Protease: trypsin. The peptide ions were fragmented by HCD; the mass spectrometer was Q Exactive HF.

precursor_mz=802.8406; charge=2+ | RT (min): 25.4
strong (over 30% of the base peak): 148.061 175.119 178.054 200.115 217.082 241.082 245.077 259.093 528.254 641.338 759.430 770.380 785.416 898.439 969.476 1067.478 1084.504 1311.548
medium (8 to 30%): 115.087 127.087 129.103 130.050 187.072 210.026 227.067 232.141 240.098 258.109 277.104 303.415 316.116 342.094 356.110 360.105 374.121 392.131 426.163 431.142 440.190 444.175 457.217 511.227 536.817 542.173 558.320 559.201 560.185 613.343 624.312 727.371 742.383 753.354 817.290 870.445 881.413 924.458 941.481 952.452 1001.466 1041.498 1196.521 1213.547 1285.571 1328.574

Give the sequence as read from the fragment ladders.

For the precursor at m/z 802.8406 in charge state 2+, the neutral mass is 1603.667 Da.

Start at 19.018 (water plus a proton) and follow the y series from the C-terminus:
y1 148.061: +129.043 = E
y2 277.104: +129.043 = E
y3 392.131: +115.027 = D
Spacing between the final y ion and MH+: 1212.54 = a gap, left open

For the b series, read from the N-terminus and start from a proton (1.007):
b ion 200.115: +199.108 = a gap that may be A + Q (this step gives no order)
b ion 457.217: +257.102 = a gap that may be A + W, or C(+57.02) + P, or E + Q (this step gives no order)
b ion 528.254: +71.037 = A
b ion 641.338: +113.084 = L/I
b ion 770.380: +129.042 = E
b ion 898.439: +128.059 = Q
b ion 969.476: +71.037 = A
b ion 1084.504: +115.028 = D
b ion 1213.547: +129.043 = E
b ion 1328.574: +115.027 = D
End of the b ladder to MH+ - H2O: 258.09 = perhaps E + E

Together the steps give (199.108 Da)(257.102 Da)ALEQADEDEE, with each open stretch written as its mass. Read L as L or I.

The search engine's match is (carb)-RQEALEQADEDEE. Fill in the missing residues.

199.108 = (carb)-R (calculated 199.107)
257.102 = QE (calculated 257.101)
The peptide's calculated mass is 1603.660 Da.

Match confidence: 90%
Peak identities:
148.06 y_1+
277.10 y_2+
392.13 y_3+
200.12 b_1+
457.22 b_3+
528.25 b_4+
641.34 b_5+
770.38 b_6+
898.44 b_7+
969.48 b_8+
1084.50 b_9+
1213.55 b_10+
1328.57 b_11+
130.05 y_1-H2O+
259.09 y_2-H2O+
374.12 y_3-H2O+
817.29 y_7-H2O+
440.19 b_3-NH3+
511.23 b_4-NH3+
624.31 b_5-NH3+
753.35 b_6-NH3+
881.41 b_7-NH3+
952.45 b_8-NH3+
1067.48 b_9-NH3+
1196.52 b_10-NH3+
1311.55 b_11-NH3+
613.34 a_5+
742.38 a_6+
870.45 a_7+
941.48 a_8+
187.07 int. AD
217.08 int. DE-CO
227.07 int. DE-H2O
240.10 int. QE-H2O
245.08 int. DE
258.11 int. QE
316.12 int. ADE
342.09 int. DED-H2O
360.11 int. DED
431.14 int. ADED
444.18 int. EQAD